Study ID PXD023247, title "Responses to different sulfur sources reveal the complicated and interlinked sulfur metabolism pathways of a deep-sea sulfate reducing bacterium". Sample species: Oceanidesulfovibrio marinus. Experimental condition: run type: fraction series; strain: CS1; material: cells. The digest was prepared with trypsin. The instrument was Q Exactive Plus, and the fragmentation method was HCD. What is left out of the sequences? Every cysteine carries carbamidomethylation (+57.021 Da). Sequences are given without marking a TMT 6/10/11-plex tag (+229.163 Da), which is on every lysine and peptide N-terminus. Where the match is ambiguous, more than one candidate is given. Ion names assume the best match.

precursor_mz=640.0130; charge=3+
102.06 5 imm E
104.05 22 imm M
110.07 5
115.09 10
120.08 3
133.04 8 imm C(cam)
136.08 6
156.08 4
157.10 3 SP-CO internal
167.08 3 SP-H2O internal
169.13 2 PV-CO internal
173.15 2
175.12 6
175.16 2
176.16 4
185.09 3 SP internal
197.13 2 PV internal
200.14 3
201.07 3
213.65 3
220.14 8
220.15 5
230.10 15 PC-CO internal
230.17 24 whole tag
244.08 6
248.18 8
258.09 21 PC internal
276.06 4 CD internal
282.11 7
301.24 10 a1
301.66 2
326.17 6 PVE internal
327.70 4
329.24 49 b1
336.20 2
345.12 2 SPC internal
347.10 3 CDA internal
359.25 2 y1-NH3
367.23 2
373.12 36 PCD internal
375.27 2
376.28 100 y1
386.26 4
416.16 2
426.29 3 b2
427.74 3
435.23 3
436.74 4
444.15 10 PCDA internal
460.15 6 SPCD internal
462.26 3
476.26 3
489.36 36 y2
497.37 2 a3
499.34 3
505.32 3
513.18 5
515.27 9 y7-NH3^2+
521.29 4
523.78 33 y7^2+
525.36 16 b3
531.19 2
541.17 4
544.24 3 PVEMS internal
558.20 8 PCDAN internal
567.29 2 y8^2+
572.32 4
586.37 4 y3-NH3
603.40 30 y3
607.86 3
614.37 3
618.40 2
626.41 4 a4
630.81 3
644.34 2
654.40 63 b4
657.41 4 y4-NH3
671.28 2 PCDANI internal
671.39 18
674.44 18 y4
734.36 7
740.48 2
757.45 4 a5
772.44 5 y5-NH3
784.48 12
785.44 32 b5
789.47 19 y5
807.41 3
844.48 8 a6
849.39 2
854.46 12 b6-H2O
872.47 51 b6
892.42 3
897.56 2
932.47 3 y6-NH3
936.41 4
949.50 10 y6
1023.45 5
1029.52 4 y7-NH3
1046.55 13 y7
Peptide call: VPVEMSPCDANIK
P(correct): 0.99
Calculated monoisotopic mass: 1917.0106 Da
Precursor mass error: +3.4 ppm
Intensity explained: 77%
Cleavages seen: 12 of 12
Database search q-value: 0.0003
From protein: Riboflavin biosynthesis protein RibBA (ribBA, A0A6M4X8P4)
Organism: Oceanidesulfovibrio marinus
Precursor neutral mass: 1917.017 Da
Another precursor seems to contribute: GEVGVLLSSDGGANPYR [z=3] - y1 175.12, y3 435.23, b4 572.32, b5 671.39, y7 734.36, b6 784.48, y8 849.39, b7 897.56, y9 936.41, y10 1023.45